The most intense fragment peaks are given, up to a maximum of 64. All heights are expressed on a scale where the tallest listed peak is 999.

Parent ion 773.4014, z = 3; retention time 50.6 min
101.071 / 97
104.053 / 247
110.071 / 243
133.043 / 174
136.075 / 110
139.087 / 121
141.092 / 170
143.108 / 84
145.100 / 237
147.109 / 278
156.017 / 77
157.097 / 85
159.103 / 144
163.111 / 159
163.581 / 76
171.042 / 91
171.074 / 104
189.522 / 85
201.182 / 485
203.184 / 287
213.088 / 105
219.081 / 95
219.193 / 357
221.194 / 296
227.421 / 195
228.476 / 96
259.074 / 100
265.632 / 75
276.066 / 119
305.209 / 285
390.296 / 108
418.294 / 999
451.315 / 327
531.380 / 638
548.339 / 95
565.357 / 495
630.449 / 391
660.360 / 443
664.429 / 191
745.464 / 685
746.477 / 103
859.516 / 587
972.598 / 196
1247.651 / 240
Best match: [+304.2054]-ILVDNLC[+57.0215]DMEM[+15.9949]VNK[+304.2054]
Confidence in the match: toss-up
Next best: [+304.2054]-ILVDNLC[+57.0215]DM[+15.9949]EMVNK[+304.2054] (toss-up)
These differ only in where the modification sits.
Marked peaks (best match):
104.053  imm. M
133.043  imm. C(cam)
276.066  int C[+57.0215]D
305.209  whole tag
390.296  a1
418.294  b1
451.315  y1
531.380  b2
548.339  y2-NH3
565.357  y2
630.449  b3
664.429  y3
745.464  b4
859.516  b5
972.598  b6
1247.651  b8

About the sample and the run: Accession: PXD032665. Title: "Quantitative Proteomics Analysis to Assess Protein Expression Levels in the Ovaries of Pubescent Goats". The specimen is from Capra hircus. Sample details: strain: Anhui white goat; material: ovary; itraq mix: prepubertal and pubertal ovaries. Digestion enzyme: trypsin. The experiment used Q Exactive HF as its mass spectrometer.